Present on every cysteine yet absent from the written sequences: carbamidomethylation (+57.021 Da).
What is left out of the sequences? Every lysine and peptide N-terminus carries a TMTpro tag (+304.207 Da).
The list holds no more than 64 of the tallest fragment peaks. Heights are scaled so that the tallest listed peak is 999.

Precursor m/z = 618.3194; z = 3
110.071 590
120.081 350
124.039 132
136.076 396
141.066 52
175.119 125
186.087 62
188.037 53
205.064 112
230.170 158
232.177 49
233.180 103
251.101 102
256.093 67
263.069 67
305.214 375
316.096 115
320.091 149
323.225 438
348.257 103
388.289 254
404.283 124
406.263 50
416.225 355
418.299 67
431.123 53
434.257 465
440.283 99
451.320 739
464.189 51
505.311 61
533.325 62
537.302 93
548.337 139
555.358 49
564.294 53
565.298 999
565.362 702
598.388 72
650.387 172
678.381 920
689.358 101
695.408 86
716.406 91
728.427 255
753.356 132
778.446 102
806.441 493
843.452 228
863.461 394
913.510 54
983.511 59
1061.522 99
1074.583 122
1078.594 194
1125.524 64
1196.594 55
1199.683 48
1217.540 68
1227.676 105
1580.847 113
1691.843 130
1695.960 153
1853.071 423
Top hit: EMLQGM(ox)DYNK
Posterior probability: 99%
Molecular formula: C67[13C]14H131N15[15N]4O25S2
Calculated monoisotopic mass: 1851.9356 Da
Mass error: +0.4 ppm
Backbone bonds with an ion: 9 of 9
Protein match: Diacylglycerol kinase gamma (Dgkg, P49620)
Precursor neutral mass: 1851.936 Da
Order not shown by the fragments: none
Assignments: 451.320 y1 | 565.362 y2 | 728.427 y3 | 843.452 y4 | 434.257 b1 | 565.298 b2 | 678.381 b3 | 806.441 b4 | 863.461 b5 | 1125.524 b7 | 548.337 y2-NH3 | 983.511 y6-CH4SO | 1061.522 b7-CH4SO | 406.263 a1 | 537.302 a2 | 650.387 a3 | 778.446 a4 | 186.087 int QG | 205.064 int GM(ox) | 263.069 int M(ox)D | 320.091 int GM(ox)D | 136.076 Imm-Y | 305.214 whole tag

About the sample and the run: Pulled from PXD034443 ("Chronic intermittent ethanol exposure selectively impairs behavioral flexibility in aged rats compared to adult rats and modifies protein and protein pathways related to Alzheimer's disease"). The sample derives from Rattus norvegicus. Sample details: material: hippocampus; time: aged (70 weeks old at start); tmt mix: ethanol gavage and water gavage rats; fraction: 24. Enzyme used for proteolysis: trypsin. Instrument | Q Exactive HF.